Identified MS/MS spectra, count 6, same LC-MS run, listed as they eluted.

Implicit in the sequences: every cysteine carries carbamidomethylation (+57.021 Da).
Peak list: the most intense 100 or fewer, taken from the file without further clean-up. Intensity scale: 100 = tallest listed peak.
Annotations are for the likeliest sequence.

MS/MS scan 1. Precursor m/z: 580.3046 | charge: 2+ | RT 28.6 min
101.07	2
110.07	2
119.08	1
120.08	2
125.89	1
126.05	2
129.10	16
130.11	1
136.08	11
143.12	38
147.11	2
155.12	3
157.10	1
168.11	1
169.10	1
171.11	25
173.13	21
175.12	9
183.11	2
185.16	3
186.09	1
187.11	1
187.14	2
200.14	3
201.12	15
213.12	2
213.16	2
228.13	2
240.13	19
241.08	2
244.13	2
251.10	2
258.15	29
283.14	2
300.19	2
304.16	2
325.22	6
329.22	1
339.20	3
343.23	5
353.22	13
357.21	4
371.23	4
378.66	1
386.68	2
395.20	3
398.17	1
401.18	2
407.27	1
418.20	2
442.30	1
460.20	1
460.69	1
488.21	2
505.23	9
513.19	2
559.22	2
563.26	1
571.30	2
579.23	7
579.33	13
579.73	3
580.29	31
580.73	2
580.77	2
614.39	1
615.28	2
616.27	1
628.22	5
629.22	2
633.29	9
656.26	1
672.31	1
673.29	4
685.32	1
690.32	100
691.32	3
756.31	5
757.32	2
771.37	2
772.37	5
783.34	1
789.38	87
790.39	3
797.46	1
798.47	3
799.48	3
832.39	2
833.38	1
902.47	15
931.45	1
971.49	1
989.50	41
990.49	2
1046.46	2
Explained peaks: y_1 +R = 175.12, y_2 +E = 304.16, y_3 +N = 418.20, y_4 +S = 505.23, y_5 +Q = 633.29, y_6 +G = 690.32, y_7 +V = 789.38, y_7++ = 395.20, y_8 +I = 902.47, y_9 +S = 989.50, b_2 +GI = 171.11, b_3 +S = 258.15, b_4 +I = 371.23, y_3-NH3 = 401.18, y_4-NH3 = 488.21, y_6-H2O = 672.31, y_6-NH3 = 673.29, y_7-H2O = 771.37, y_7-NH3 = 772.37, y_7-NH3++ = 386.68, y_9-H2O = 971.49, b_3-H2O = 240.13, b_4-H2O = 353.22, a_2 = 143.12, a_4 = 343.23, precursor-H2O++ = 571.30, int(VG-CO) = 129.10, int(VG) = 157.10, int(IS-CO) = 173.13, int(IS-H2O) = 183.11, int(IV-CO) = 185.16, int(GQ) = 186.09, int(IS) = 201.12, int(IV) = 213.16, int(SIV) = 300.19, int(SIVG) = 357.21, imm(Q) = 101.07, int(VG-CO) iso1 = 130.11, y_6 iso1 = 691.32, y_7 iso1 = 790.39
What it could be:
1) GISIVGQSNER 99%
Modified residues: none | Molecular formula: C47H82N16O18 | Error: -4.0 ppm

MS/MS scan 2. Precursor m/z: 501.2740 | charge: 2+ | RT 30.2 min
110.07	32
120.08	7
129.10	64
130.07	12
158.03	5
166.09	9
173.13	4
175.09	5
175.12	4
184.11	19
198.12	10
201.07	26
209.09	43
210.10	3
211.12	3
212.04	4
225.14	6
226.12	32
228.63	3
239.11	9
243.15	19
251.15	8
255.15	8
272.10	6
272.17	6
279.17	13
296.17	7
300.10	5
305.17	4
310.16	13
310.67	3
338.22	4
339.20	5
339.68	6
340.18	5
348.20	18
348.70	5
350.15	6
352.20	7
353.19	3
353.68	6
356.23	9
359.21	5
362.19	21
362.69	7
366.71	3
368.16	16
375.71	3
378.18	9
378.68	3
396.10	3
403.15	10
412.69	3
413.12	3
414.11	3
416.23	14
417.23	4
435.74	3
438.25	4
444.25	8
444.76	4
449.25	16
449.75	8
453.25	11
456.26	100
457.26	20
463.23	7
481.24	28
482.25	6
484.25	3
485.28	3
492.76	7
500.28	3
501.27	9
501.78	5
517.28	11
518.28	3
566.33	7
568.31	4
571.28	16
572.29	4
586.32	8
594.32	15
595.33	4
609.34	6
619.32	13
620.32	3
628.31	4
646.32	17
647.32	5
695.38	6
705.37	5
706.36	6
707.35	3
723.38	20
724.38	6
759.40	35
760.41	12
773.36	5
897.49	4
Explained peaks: y_1 +F = 166.09, y_2 +L = 279.17, y_3 +H = 416.23, y_4 +T = 517.28, y_5 +E = 646.32, y_6 +I = 759.40, y_7++ +K = 444.25, b_2 +NK = 243.15, b_3 +I = 356.23, b_4 +E = 485.28, b_5 +T = 586.32, b_6 +H = 723.38, b_6++ = 362.19, y_5-H2O = 628.31, y_7-NH3++ = 435.74, b_2-H2O = 225.14, b_2-NH3 = 226.12, b_3-H2O = 338.22, b_5-H2O = 568.31, b_6-H2O = 705.37, b_6-NH3 = 706.36, b_6-H2O++ = 353.19, b_6-NH3++ = 353.68, a_6 = 695.38, precursor-NH3++ = 492.76, int(ETH-H2O) = 350.15, int(THL) = 352.20, int(ETH) = 368.16, int(IETH) = 481.24, imm(H) = 110.07, imm(F) = 120.08, b_6++ iso1 = 362.69, y_3 iso1 = 417.23, y_7++ iso1 = 444.76, int(IETH) iso1 = 482.25, y_4 iso1 = 518.28, y_5 iso1 = 647.32, b_6 iso1 = 724.38, y_6 iso1 = 760.41
What it could be:
1) NKIETHLF 99%
Modified residues: none | Molecular formula: C46H72N12O13 | Error: -0.7 ppm

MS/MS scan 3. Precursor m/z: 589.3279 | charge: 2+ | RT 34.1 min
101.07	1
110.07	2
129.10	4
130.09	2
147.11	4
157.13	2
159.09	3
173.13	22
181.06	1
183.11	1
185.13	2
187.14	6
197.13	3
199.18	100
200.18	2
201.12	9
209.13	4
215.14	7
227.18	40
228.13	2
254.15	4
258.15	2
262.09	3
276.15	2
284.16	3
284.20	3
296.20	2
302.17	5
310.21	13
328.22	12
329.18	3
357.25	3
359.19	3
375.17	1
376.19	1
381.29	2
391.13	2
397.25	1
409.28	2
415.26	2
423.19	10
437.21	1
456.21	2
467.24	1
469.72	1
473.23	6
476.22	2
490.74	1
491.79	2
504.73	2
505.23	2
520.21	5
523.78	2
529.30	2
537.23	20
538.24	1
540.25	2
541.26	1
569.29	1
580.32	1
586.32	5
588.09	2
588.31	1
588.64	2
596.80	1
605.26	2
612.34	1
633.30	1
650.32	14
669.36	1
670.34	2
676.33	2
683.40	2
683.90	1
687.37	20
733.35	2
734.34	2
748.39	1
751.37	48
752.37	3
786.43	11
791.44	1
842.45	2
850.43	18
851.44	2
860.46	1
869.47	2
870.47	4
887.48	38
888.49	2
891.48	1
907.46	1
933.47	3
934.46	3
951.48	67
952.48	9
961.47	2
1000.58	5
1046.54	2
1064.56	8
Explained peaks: y_1 +K = 147.11, y_2 +E = 276.15, y_3 +M[Oxidation] = 423.19, y_4 +N = 537.23, y_5 +L = 650.32, y_6 +T = 751.37, y_6++ = 376.19, y_7 +V = 850.43, y_8 +T = 951.48, y_9 +I = 1064.56, b_2 +II = 227.18, b_3 +T = 328.22, y_1-H2O = 129.10, y_1-NH3 = 130.09, y_2-H2O = 258.15, y_3-CH4SO = 359.19, y_4-CH4SO = 473.23, y_4-NH3 = 520.21, y_5-CH4SO = 586.32, y_5-NH3 = 633.30, y_6-CH4SO = 687.37, y_6-H2O = 733.35, y_6-NH3 = 734.34, y_7-CH4SO = 786.43, y_8-CH4SO = 887.48, y_8-H2O = 933.47, y_8-NH3 = 934.46, y_8-H2O++ = 467.24, y_9-H2O++ = 523.78, b_3-H2O = 310.21, b_4-H2O = 409.28, a_2 = 199.18, precursor-H2O++ = 580.32, int(TV-CO) = 173.13, int(TV-H2O) = 183.11, int(IT-CO) = 187.14, int(IT-H2O) = 197.13, int(TV) = 201.12, int(IT) = 215.14, int(LN) = 228.13, int(NM[Oxidation]) = 262.09, int(TVT-H2O) = 284.16, int(TVT) = 302.17, int(TLN) = 329.18, int(LNM[Oxidation]) = 375.17, int(NM[Oxidation]E) = 391.13, int(ITVT) = 415.26, int(TLNM[Oxidation]) = 476.22, a_2 iso1 = 200.18, y_4 iso1 = 538.24, y_6 iso1 = 752.37, y_7 iso1 = 851.44, y_8-CH4SO iso1 = 888.49, y_8 iso1 = 952.48
What it could be:
1) IITVTLNM[Oxidation]EK 99%
Modified residues: oxidation on M8 | Molecular formula: C51H92N12O17S | Error: -1.0 ppm

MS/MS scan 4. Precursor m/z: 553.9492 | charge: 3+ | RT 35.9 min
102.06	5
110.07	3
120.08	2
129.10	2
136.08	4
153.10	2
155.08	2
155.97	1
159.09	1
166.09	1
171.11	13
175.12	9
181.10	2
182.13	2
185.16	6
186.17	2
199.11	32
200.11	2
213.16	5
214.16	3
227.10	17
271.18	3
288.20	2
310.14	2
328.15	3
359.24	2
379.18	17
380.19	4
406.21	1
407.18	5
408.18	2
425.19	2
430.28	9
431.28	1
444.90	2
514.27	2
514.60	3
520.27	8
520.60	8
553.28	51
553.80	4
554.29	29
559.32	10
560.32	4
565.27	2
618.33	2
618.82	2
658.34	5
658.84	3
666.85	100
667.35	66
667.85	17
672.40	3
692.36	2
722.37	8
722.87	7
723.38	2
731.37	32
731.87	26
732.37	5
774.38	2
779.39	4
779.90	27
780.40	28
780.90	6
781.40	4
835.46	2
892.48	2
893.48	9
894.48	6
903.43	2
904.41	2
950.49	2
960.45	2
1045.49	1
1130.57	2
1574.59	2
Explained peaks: y_1 +R = 175.12, y_2 +I = 288.20, y_3 +A = 359.24, y_4 +A = 430.28, y_5 +E = 559.32, y_6 +L = 672.40, y_7 +Y = 835.46, y_8 +D = 950.49, y_10++ +ER = 618.33, y_11++ +P = 666.85, y_11+++ = 444.90, y_12++ +E = 731.37, y_13++ +P = 779.90, y_13+++ = 520.27, b_2 +TP = 199.11, b_3 +E = 328.15, y_2-NH3 = 271.18, y_11-NH3++ = 658.34, y_12-H2O++ = 722.37, b_2-H2O = 181.10, b_3-H2O = 310.14, a_2 = 171.11, int(PE) = 227.10, int(PERDYL) = 774.38, imm(E) = 102.06, imm(Y) = 136.08, b_2 iso1 = 200.11, y_4 iso1 = 431.28, y_13+++ iso1 = 520.60, y_5 iso1 = 560.32, y_10++ iso1 = 618.82, y_11-NH3++ iso1 = 658.84, y_11++ iso1 = 667.35, y_11++ iso2 = 667.85, y_12-H2O++ iso1 = 722.87, y_12++ iso1 = 731.87, y_12++ iso2 = 732.37, y_13++ iso1 = 780.40, y_13++ iso2 = 780.90, y_13++ iso3 = 781.40
What it could be:
1) TPEPERDYLEAAIR 99%
Modified residues: none | Molecular formula: C72H114N20O25 | Error: -0.4 ppm

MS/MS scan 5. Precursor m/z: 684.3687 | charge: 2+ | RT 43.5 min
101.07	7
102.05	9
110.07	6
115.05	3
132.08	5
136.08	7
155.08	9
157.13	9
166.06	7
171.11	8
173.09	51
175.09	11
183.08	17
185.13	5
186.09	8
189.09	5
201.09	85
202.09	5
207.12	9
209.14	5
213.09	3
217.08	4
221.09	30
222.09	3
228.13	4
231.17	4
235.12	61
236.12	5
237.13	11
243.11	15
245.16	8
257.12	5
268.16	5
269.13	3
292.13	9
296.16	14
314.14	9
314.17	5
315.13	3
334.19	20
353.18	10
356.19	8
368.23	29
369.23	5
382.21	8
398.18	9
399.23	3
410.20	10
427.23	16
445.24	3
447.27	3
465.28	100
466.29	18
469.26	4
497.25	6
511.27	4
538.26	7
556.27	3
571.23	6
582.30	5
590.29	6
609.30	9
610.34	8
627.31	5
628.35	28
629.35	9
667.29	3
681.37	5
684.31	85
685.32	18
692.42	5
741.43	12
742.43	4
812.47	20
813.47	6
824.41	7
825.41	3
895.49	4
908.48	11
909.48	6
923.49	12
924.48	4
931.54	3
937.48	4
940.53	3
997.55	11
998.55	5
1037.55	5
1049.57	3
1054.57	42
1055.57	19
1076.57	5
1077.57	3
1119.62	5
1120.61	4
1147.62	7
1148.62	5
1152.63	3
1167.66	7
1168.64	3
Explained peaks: y_2 +VL = 231.17, y_3 +H = 368.23, y_4 +P = 465.28, y_5 +Y = 628.35, y_6 +L = 741.43, y_7 +A = 812.47, y_8 +Q = 940.53, y_9 +G = 997.55, y_10 +G = 1054.57, y_11 +L = 1167.66, b_2 +EA = 201.09, b_3 +L = 314.17, b_6 +GGQ = 556.27, b_7 +A = 627.31, y_4-H2O = 447.27, y_10-NH3 = 1037.55, b_2-H2O = 183.08, b_3-H2O = 296.16, b_4-H2O = 353.18, b_5-H2O = 410.20, b_6-H2O = 538.26, b_7-H2O = 609.30, a_1 = 102.05, a_2 = 173.09, int(GG) = 115.05, int(AL-CO) = 157.13, int(LG) = 171.11, int(AL) = 185.13, int(GQ) = 186.09, int(PH-CO) = 207.12, int(HV-CO) = 209.14, int(LGG) = 228.13, int(PH) = 235.12, int(HV) = 237.13, int(GGQ) = 243.11, int(GQA) = 257.12, int(GGQA) = 314.14, int(PHV) = 334.19, int(LGGQ) = 356.19, int(YPH) = 398.18, int(YPHV) = 497.25, int(LYPH) = 511.27, imm(Q) = 101.07, imm(H) = 110.07, imm(Y) = 136.08, b_2 iso1 = 202.09, int(PH) iso1 = 236.12, y_3 iso1 = 369.23, y_4 iso1 = 466.29, y_5 iso1 = 629.35, y_6 iso1 = 742.43, y_7 iso1 = 813.47, y_9 iso1 = 998.55, y_10 iso1 = 1055.57
What it could be:
1) EALGGQALYPHVL 99%
Modified residues: none | Molecular formula: C63H98N16O18 | Error: -1.2 ppm

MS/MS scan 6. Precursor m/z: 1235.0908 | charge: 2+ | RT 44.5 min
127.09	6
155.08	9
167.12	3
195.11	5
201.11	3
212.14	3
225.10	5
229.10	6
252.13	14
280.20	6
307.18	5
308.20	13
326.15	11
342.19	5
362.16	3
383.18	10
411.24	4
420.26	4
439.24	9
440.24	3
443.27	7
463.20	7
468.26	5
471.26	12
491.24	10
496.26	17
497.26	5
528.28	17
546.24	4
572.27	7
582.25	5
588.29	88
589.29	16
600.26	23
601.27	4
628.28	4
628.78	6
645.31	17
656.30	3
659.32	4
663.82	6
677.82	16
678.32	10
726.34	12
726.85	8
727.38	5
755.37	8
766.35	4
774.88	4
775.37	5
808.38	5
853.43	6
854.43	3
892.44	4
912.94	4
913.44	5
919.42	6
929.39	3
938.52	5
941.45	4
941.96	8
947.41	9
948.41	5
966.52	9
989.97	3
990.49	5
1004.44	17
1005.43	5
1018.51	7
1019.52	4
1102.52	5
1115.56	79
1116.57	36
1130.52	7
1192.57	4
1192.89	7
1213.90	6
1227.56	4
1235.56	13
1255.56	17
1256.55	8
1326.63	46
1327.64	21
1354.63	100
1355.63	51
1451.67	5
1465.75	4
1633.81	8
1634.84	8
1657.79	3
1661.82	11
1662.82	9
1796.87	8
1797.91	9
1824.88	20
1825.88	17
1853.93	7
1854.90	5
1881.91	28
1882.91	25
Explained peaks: y_4 = 491.24, y_5 +P = 588.29, y_6 +G = 645.31, y_7 +Y = 808.38, y_9 +PL = 1018.51, y_10 +P = 1115.56, y_14 = 1465.75, b_2 +SH = 225.10, b_3 +H = 362.16, b_4 +T = 463.20, b_5 +H = 600.26, b_8 +PSY = 947.41, b_9 +G = 1004.44, b_12 +PPG = 1255.56, b_12++ = 628.28, b_13 +V = 1354.63, b_13++ = 677.82, b_14 +P = 1451.67, b_14++ = 726.34, b_15++ +P = 774.88, b_16 +L = 1661.82, b_17 +Y = 1824.88, b_17++ = 912.94, b_18 +G = 1881.91, b_18++ = 941.45, b_19++ +P = 989.97, b_5-H2O = 582.25, b_7-H2O = 766.35, b_8-H2O = 929.39, a_5 = 572.27, a_8 = 919.42, a_12 = 1227.56, a_13 = 1326.63, a_16 = 1633.81, int(GP-CO) = 127.09, int(GP) = 155.08, int(PP-CO) = 167.12, int(PP) = 195.11, int(PM-CO) = 201.11, int(PM) = 229.10, int(GPP) = 252.13, int(PPL) = 308.20, int(PPM) = 326.15, int(PML) = 342.19, int(GPPM) = 383.18, int(PPML) = 439.24, int(PPLY) = 471.26, int(PPLYG) = 528.28, int(PPML) iso1 = 440.24, y_5 iso1 = 589.29, b_5 iso1 = 601.27, b_12++ iso1 = 628.78, b_13++ iso1 = 678.32, b_14++ iso1 = 726.85, b_17++ iso1 = 913.44, b_8 iso1 = 948.41, y_10 iso1 = 1116.57, a_13 iso1 = 1327.64, b_13 iso1 = 1355.63, b_16 iso1 = 1662.82, b_17 iso1 = 1825.88, b_18 iso1 = 1882.91
What it could be:
1) SHHTHPSYGPPGVPPLYGPPMLM 99%
Modified residues: none | Molecular formula: C114H165N29O29S2 | Error: -4.0 ppm

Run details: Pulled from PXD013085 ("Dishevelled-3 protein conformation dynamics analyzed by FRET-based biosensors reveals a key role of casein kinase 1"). The sample is from Homo sapiens. Experimental condition: strain: HEK293; material: immunoprecipitated FLAG-DVL3 gel band from cells; genotype: FLAG-DVL3 overexpression; extract: in-gel trypsin/chymotrypsin digest, unenriched; method: nanoLC-MS/MS DDA HCD, 65 min gradient. Digested with trypsin. MS/MS fragmentation: HCD.